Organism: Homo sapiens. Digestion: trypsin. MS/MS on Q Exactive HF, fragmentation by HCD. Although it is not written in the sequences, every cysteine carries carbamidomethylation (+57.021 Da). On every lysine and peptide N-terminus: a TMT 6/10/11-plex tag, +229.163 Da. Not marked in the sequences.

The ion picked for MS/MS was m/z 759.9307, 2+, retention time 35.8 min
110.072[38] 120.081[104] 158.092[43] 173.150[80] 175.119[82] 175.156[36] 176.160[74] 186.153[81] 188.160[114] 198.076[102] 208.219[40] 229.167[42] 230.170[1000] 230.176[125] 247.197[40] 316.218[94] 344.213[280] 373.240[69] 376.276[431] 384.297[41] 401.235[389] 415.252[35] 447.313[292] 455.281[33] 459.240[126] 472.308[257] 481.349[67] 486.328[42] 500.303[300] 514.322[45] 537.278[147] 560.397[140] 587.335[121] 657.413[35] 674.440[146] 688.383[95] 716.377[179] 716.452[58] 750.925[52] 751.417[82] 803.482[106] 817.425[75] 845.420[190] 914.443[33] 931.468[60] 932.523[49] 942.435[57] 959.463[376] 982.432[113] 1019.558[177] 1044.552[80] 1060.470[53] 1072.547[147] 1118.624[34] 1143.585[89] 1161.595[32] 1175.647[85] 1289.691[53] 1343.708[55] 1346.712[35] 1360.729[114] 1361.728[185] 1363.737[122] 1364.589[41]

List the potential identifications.
1) NGVSEENLAK - near certain, 99%

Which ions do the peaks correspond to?
376.276 y_1 +K | 447.313 y_2 +A | 560.397 y_3 +L | 674.440 y_4 +N | 803.482 y_5 +E | 932.523 y_6 +E | 1019.558 y_7 +S | 1118.624 y_8 +V | 1175.647 y_9 +G | 344.213 b_1 +N | 401.235 b_2 +G | 500.303 b_3 +V | 587.335 b_4 +S | 716.377 b_5 +E | 845.420 b_6 +E | 959.463 b_7 +N | 1072.547 b_8 +L | 1143.585 b_9 +A | 657.413 y_4-NH3 | 942.435 b_7-NH3 | 316.218 a_1 | 373.240 a_2 | 472.308 a_3 | 688.383 a_5 | 817.425 a_6 | 931.468 a_7 | 1044.552 a_8 | 750.925 prec-H2O++ | 751.417 prec-NH3++ | 230.170 whole tag

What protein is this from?
Syntaxin-binding protein 2 (STXBP2, Q15833), residues 415 to 424.